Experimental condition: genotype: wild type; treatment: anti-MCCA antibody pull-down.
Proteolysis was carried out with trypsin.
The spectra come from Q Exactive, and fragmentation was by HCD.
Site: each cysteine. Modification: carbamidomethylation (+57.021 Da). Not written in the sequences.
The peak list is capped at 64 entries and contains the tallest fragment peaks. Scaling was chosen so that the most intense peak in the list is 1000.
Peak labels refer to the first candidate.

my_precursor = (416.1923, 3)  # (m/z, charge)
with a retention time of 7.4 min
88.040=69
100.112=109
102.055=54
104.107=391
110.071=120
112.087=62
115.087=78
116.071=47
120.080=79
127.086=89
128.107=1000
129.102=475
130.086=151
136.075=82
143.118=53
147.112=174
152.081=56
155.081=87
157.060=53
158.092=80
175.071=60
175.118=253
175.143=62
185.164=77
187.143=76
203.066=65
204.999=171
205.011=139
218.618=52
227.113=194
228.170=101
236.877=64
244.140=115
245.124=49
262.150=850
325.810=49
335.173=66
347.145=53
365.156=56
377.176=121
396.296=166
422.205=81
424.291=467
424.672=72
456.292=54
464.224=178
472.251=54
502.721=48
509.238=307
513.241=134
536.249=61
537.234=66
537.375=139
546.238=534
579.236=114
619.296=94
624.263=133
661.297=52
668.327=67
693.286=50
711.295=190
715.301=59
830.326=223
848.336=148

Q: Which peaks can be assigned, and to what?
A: a1 at 128.11; y2 at 262.15; y10++ at 546.24; y1 at 175.12; y8-H2O at 830.33; y8 at 848.34; y3 at 377.18; y2-H2O at 244.14; y5 at 579.24; y1-NH3 at 158.09; y8++ at 424.67; imm. D at 88.04; y10-H2O++ at 537.23; imm. R-NH3 at 112.09; y2-NH3 at 245.12; y9++ at 502.72

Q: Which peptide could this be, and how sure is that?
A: [Acetyl]-ISRPGDSDDSR
How sure: 90%

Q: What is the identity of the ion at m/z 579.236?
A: That peak, m/z 579.236, is y5: the last 5 residues (SDDSR), charge 1+.

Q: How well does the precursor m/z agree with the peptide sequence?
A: The calculated m/z is 416.1935, so the error is -2.8 ppm.

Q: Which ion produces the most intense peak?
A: m/z 128.107 corresponds to a1, i.e. the first residue (I), charge 1+, minus CO.